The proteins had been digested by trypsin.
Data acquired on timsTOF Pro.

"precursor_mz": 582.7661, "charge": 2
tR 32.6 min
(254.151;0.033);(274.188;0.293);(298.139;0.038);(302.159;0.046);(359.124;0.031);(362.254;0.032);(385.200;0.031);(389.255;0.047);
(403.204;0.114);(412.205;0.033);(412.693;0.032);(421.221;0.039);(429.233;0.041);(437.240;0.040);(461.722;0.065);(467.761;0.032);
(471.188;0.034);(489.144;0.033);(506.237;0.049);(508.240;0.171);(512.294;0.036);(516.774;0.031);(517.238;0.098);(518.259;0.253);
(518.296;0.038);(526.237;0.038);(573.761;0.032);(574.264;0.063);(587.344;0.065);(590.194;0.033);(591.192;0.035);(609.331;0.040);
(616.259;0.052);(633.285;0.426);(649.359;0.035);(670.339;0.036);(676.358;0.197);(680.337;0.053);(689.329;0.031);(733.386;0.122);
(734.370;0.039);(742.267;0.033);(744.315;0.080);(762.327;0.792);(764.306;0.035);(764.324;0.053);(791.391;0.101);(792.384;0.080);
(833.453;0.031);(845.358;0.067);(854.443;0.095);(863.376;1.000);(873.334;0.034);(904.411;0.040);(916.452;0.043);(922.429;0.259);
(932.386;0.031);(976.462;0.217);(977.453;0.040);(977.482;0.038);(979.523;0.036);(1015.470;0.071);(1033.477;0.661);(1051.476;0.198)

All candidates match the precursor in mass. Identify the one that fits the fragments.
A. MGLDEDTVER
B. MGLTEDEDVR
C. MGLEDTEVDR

Option B: MGLTEDEDVR.

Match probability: 99%
Assigned peaks: y2 = 274.188 | b3 = 302.159 | b4 = 403.204 | int(EDED) = 489.144 | y9-H2O^2+ = 508.240 | y9^2+ = 517.238 | y4 = 518.259 | parent-H2O^2+ = 573.761 | y5-NH3 = 616.259 | y5 = 633.285 | y6-H2O = 744.315 | y6 = 762.327 | y7-H2O = 845.358 | y7 = 863.376 | b8-H2O = 873.334 | y8 = 976.462 | y9-H2O = 1015.470 | y9 = 1033.477